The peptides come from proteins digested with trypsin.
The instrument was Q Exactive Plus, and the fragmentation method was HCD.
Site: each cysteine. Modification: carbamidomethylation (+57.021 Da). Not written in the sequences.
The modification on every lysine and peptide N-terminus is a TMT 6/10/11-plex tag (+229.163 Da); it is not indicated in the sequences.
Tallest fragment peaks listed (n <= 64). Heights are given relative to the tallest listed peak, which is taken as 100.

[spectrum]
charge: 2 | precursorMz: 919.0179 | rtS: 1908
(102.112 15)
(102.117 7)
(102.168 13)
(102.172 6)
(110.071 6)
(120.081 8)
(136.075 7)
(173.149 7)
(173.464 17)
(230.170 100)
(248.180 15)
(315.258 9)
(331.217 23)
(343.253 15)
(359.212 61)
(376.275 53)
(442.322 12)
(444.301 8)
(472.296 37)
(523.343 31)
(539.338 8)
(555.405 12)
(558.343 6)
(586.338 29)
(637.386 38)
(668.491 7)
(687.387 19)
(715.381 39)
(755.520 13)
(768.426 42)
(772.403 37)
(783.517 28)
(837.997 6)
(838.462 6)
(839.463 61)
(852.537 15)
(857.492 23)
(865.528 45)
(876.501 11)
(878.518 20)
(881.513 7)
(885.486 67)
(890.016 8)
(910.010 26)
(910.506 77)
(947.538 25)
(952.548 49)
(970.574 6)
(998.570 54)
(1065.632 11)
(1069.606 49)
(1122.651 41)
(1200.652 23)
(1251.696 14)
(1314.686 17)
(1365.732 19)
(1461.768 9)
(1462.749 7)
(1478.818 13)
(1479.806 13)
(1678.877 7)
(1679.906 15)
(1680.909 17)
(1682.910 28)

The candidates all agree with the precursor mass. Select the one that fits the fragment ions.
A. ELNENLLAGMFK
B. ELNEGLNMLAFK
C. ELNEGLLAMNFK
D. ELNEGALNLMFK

Selected: C, ELNEGLLAMNFK. The matched b and y ions number 12 for A, 16 for B, 22 for C and 15 for D.

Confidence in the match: almost certain, 99%
Peak labels:
m/z 376.275: y1
m/z 523.343: y2
m/z 637.386: y3
m/z 768.426: y4
m/z 839.463: y5
m/z 952.548: y6
m/z 1065.632: y7
m/z 1122.651: y8
m/z 1251.696: y9
m/z 1365.732: y10
m/z 1478.818: y11
m/z 359.212: b1
m/z 472.296: b2
m/z 586.338: b3
m/z 715.381: b4
m/z 772.403: b5
m/z 885.486: b6
m/z 998.570: b7
m/z 1069.606: b8
m/z 1200.652: b9
m/z 1314.686: b10
m/z 1461.768: b11
m/z 331.217: a1
m/z 444.301: a2
m/z 558.343: a3
m/z 687.387: a4
m/z 857.492: a6
m/z 970.574: a7
m/z 910.010: p-H2O^2
m/z 910.506: p-NH3^2
m/z 120.081: immonium F
m/z 230.170: intact tag